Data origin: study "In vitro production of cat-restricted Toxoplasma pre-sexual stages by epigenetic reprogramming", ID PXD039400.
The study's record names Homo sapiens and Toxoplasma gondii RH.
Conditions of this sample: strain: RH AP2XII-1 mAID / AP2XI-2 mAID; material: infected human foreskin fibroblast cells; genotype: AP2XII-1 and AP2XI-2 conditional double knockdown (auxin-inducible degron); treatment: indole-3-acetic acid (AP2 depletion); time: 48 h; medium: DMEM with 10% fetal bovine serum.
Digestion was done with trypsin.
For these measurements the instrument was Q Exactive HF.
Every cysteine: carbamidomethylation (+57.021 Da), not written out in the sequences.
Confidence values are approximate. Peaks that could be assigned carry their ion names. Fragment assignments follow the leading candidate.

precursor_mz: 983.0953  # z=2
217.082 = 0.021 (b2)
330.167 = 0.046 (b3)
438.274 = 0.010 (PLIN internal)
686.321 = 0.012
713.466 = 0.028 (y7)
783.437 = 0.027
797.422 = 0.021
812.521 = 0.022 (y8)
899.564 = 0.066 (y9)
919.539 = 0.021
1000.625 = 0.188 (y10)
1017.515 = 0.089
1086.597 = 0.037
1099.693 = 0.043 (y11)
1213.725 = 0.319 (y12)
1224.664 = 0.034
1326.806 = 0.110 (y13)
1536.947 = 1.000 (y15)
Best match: SEIVPLINVTSVGLLGVVR, probability 99%
Modifications: none; Calculated monoisotopic mass: 1964.1670 Da; Precursor error: +4.6 ppm; Explained intensity: 89%; Source protein: ThiF family domain-containing protein (BN1205_021430, B6KDT5); Residues: 271-289; Protein's organism: Toxoplasma gondii